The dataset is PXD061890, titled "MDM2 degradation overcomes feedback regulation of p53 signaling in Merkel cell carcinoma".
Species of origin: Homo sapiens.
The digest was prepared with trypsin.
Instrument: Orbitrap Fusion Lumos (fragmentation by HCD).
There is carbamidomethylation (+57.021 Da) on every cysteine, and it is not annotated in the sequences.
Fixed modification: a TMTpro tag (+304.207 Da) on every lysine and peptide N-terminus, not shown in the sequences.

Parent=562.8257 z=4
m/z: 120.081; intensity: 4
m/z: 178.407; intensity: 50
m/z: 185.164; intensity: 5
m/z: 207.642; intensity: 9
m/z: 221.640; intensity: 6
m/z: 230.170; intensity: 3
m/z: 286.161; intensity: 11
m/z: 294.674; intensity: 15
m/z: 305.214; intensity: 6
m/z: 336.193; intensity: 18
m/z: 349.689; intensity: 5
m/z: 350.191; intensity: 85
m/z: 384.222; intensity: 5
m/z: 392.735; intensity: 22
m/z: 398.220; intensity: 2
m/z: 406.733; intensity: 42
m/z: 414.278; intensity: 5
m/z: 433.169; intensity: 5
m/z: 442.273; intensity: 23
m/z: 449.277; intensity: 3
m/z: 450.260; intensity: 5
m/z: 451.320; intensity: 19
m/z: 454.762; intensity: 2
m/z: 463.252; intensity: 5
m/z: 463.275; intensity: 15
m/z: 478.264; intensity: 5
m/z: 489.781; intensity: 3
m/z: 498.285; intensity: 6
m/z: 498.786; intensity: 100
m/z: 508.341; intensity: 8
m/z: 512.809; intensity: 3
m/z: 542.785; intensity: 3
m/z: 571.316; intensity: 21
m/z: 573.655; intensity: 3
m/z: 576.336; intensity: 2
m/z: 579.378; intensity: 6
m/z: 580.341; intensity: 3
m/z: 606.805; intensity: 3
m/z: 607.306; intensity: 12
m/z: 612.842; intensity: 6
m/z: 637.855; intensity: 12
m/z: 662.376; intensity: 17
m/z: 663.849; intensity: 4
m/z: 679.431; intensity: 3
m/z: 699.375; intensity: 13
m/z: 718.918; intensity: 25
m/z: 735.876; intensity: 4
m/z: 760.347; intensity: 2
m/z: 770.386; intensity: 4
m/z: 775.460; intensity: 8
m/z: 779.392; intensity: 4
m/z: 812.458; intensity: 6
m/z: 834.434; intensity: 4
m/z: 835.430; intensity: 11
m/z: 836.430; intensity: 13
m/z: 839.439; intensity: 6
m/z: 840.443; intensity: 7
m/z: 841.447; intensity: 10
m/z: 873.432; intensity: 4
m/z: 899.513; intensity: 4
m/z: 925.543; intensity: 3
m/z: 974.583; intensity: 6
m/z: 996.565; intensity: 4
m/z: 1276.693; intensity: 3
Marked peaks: no ion series assigned
Ranked matches: no reliable match